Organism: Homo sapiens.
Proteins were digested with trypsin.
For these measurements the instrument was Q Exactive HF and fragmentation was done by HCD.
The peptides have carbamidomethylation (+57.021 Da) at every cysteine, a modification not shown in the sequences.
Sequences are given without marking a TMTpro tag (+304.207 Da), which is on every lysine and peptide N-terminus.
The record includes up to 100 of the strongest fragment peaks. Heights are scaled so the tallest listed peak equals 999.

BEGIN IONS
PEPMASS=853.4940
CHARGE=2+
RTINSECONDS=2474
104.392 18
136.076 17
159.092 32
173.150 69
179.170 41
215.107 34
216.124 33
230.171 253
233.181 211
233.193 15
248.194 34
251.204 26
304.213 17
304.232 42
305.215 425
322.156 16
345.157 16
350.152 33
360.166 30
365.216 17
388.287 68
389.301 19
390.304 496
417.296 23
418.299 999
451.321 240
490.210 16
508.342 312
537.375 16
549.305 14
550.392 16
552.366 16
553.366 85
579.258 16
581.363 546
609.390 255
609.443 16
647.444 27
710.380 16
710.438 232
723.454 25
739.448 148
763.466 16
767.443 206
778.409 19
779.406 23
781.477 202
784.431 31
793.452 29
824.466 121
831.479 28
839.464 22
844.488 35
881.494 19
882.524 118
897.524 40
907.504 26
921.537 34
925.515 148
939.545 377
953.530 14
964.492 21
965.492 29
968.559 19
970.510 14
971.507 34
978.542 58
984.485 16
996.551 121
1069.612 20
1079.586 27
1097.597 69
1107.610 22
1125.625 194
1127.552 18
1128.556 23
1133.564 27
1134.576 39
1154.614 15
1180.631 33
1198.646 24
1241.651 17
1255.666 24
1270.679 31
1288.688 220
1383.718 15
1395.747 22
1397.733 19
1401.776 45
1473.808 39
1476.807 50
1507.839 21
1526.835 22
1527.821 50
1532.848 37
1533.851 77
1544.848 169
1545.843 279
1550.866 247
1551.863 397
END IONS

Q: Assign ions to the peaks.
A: {"y1": 451.321, "y2": 508.342, "y3": 609.390, "y4": 710.438, "y5": 781.477, "y6": 882.524, "y7": 939.545, "y8": 1125.625, "y9": 1288.688, "b1": 418.299, "b2": 581.363, "b3": 767.443, "b4": 824.466, "b5": 925.515, "b6": 996.551, "b7": 1097.597, "b8": 1198.646, "b9": 1255.666, "y5-H2O": 763.466, "y7-H2O": 921.537, "y8-H2O": 1107.610, "y9-H2O": 1270.679, "b5-H2O": 907.504, "b6-H2O": 978.542, "b7-H2O": 1079.586, "b8-H2O": 1180.631, "a1": 390.304, "a2": 553.366, "a3": 739.448, "a6": 968.559, "parent-H2O 2+": 844.488, "YW-CO internal": 322.156, "WGT internal": 345.157, "YW internal": 350.152, "Y immonium": 136.076, "W immonium": 159.092, "cleaved tag": 305.215}

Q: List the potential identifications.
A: IYWGTATTGK 0.99

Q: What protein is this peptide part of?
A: Tyrosine--tRNA ligase, cytoplasmic (YARS1, P54577), residues 38 to 47.